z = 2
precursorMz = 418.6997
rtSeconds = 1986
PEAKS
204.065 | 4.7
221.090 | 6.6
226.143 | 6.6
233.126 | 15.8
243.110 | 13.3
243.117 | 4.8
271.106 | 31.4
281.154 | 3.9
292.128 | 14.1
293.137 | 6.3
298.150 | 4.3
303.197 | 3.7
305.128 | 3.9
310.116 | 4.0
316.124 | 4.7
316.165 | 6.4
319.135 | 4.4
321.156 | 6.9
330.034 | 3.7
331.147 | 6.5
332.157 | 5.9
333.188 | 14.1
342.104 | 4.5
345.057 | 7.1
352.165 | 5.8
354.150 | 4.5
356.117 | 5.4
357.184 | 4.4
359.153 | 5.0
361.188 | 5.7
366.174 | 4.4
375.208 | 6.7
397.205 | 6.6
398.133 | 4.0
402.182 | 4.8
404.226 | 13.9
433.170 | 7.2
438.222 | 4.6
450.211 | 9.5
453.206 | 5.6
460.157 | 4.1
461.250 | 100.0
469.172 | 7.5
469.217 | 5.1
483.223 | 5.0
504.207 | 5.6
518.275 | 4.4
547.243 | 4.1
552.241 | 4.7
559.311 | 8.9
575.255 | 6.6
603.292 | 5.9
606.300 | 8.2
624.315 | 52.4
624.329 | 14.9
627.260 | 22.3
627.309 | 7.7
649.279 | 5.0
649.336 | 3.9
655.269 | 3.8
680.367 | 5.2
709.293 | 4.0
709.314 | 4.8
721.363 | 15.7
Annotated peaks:
y4	461.250
y5	624.315
y6	721.363
internal YGA	292.128
y2	333.188
y3	404.226
b4	433.170
y2-NH3	316.165
y6²⁺	361.188
b5	504.207
Sequence: DPYGAWK
Match confidence: very strong, 98%
Explained intensity: 39%; Protein match: Alanine dehydrogenase (CCNA_03689, A0A0H3CC84); Measured neutral mass: 835.385 Da; Specificity: one end was not made by the enzyme; Stretches of unproven order: W6-K7

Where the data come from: The biological material was derived from Caulobacter vibrioides NA1000. The sample: strain: NA1000; material: whole cells. Enzyme used for proteolysis: trypsin. MS/MS acquired on timsTOF Pro.